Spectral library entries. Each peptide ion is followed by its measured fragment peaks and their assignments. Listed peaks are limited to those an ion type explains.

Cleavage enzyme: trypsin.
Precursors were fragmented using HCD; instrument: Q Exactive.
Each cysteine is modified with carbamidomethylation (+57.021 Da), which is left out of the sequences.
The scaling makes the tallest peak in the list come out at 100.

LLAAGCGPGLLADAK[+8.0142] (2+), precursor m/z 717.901
137.117 [100] "y1-H2O"
155.128 [40] "y1"
199.180 [71] "a2"
226.164 [24] "y2"
227.176 [74] "b2"
298.213 [38] "b3"
341.190 [13] "y3"
412.236 [15] "y4"
792.472 [17] "y8"
849.487 [43] "y9"
1066.533 [22] "y11"
Estimated confidence: 99%

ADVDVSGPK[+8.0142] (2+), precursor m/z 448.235
137.117 [79] "y1-H2O"
155.128 [82] "y1"
159.077 [79] "a2"
187.072 [83] "b2"
252.182 [46] "y2"
309.201 [19] "y3"
396.234 [37] "y4"
495.302 [56] "y5"
610.332 [100] "y6"
709.394 [81] "y7"
824.417 [17] "y8"
Estimated confidence: 99%

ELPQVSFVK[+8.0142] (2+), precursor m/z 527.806
101.072 [14] "immonium Q"
102.056 [27] "a1"
120.081 [100] "immonium F"
137.117 [58] "y1-H2O"
155.127 [67] "y1"
215.140 [92] "a2"
243.135 [21] "b2"
254.196 [7] "y2"
325.187 [22] "PQV internal"
406.742 [51] "y7^2"
488.295 [8] "y4"
559.290 [6] "PQVSF internal"
587.366 [15] "y5"
715.422 [9] "y6"
812.479 [33] "y7"
Estimated confidence: 99%

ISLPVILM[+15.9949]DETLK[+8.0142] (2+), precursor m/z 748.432
102.055 [26] "immonium E"
137.117 [22] "y1-H2O"
155.128 [41] "y1"
169.134 [100] "PV-CO internal"
173.129 [49] "a2"
183.113 [24] "b2-H2O"
197.129 [92] "PV internal"
199.181 [25] "IL-CO internal"
201.124 [80] "b2"
215.140 [19] "TL internal"
227.174 [21] "IL internal"
310.212 [43] "LPV internal"
591.829 [90] "y10^2"
760.356 [18] "y6"
873.442 [29] "y7"
986.527 [81] "y8"
1118.644 [58] "y10-CH4SO"
1182.641 [53] "y10"
Estimated confidence: 99%